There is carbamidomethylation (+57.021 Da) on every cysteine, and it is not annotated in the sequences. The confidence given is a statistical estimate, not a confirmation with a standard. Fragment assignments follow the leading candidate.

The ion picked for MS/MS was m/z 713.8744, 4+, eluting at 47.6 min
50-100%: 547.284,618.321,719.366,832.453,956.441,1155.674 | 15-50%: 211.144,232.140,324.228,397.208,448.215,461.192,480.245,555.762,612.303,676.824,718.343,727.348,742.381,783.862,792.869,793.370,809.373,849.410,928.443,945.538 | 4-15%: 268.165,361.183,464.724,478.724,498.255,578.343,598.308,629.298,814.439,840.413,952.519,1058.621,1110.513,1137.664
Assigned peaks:
mz,ion
232.140,y2
361.183,y3
448.215,y4
547.284,y5
618.321,y6
719.366,y7
832.453,y8
945.538,y9
1058.621,y10
1155.674,y11
578.343,y11++
461.192,b4
809.373,b8
956.441,b9
478.724,b9++
1110.513,b11
555.762,b11++
612.303,b12++
676.824,b13++
727.348,b14++
792.869,b15++
849.410,b16++
814.439,y8-H2O
1137.664,y11-H2O
718.343,b14-H2O++
783.862,b15-H2O++
840.413,b16-H2O++
928.443,a9
211.144,LP internal
268.165,PGL internal
324.228,LPL internal
397.208,PGLE internal
498.255,PGLET internal
629.298,PGLETM internal
793.370,b15++ isotope
Candidate sequences:
1) CGSRPPPGFPGLETMLPLLLTAVSEGR - almost certain
Molecular formula: C126H206N34O37S2; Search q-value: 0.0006; Protein match: Multifunctional protein CAD (CAD, P27708); Organism: Homo sapiens; Precursor neutral mass: 2851.468 Da; Order taken from the database: C1-R4, P5-G8, P10-G11, G26-R27

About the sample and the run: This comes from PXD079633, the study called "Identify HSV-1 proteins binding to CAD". This one is from Homo sapiens. Anti-Flag or IgG agarose pull-down from HSV-1-infected HEK293T expressing Flag-CAD; on-bead DTT/IAA reduction-alkylation, trypsin digestion, C18 desalting; C18 PepMap nanoLC, Q Exactive positive mode, top-14 DDA; Proteome Discoverer SEQUEST with Minora label-free quantification. Conditions of this sample: strain: HEK293T; material: cell lysate; genotype: overexpression of Flag-tagged CAD; treatment: HSV-1 infection. Protease: trypsin. Precursors were fragmented using HCD; instrument: Q Exactive.